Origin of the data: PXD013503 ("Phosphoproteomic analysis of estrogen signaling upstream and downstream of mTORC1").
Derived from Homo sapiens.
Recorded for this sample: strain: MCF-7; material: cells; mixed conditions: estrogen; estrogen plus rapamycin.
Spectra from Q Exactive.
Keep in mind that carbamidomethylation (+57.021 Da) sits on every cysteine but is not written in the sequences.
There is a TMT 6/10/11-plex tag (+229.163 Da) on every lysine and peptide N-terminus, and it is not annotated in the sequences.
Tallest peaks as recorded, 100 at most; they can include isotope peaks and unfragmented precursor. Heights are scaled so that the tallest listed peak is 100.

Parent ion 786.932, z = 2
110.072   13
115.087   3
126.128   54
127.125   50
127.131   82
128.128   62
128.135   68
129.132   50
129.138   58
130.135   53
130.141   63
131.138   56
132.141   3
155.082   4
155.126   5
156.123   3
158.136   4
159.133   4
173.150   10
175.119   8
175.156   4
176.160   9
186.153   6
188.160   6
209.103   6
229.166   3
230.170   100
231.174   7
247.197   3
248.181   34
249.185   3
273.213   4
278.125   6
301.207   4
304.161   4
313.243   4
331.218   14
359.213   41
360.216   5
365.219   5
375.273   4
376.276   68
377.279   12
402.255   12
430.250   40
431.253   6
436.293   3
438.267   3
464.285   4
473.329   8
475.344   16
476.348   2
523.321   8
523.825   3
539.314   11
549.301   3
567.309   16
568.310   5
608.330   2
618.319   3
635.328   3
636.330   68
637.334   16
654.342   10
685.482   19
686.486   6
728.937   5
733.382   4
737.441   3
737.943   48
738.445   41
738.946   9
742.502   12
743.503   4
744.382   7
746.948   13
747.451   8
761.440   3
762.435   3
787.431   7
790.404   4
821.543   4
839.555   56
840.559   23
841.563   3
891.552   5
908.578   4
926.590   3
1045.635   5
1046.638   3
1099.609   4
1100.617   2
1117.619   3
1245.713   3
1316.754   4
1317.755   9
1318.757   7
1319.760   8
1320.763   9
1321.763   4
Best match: EAHS[Phospho]PGPLVK 99%
Mods: phosphorylation on S4
Elemental formula: C62[13C]8H116N15[15N]2O21P
Monoisotopic mass: 1571.8478 Da
Matched intensity: 83%
Bond coverage: 8 of 9
Source protein: Homeobox protein MSX-2 (MSX2, P35548)
Order not fixed by the main ion series: P7-L8
Ions assigned:
| m/z | ion |
|---|---|
| 110.072 | imm(H) |
| 126.128 | tag reporter |
| 127.125 | tag reporter |
| 127.131 | tag reporter |
| 128.128 | tag reporter |
| 128.135 | tag reporter |
| 129.132 | tag reporter |
| 129.138 | tag reporter |
| 130.135 | tag reporter |
| 130.141 | tag reporter |
| 131.138 | tag reporter |
| 132.141 | tag reporter+i |
| 155.082 | int. PG |
| 209.103 | int. AH |
| 230.170 | intact tag |
| 231.174 | intact tag+i |
| 331.218 | a1 |
| 359.213 | b1 |
| 360.216 | b1+i |
| 365.219 | int. PGPL |
| 376.276 | y1 |
| 377.279 | y1+i |
| 402.255 | a2 |
| 430.250 | b2 |
| 431.253 | b2+i |
| 464.285 | int. PGPLV |
| 475.344 | y2 |
| 476.348 | y2+i |
| 523.321 | y8-98(2+) |
| 523.825 | y8-98(2+)+i |
| 539.314 | a3 |
| 549.301 | b3-18 |
| 567.309 | b3 |
| 568.310 | b3+i |
| 636.330 | b4-98 |
| 637.334 | b4-98+i |
| 685.482 | y4 |
| 686.486 | y4+i |
| 733.382 | b5-98 |
| 737.943 | prec-98(2+) |
| 738.445 | prec-98(2+)+i |
| 738.946 | prec-98(2+)+2i |
| 742.502 | y5 |
| 743.503 | y5+i |
| 790.404 | b6-98 |
| 839.555 | y6 |
| 840.559 | y6+i |
| 841.563 | y6+2i |
| 908.578 | y7-98 |
| 1045.635 | y8-98 |
| 1046.638 | y8-98+i |
| 1099.609 | b9-98 |
| 1100.617 | b9-98+i |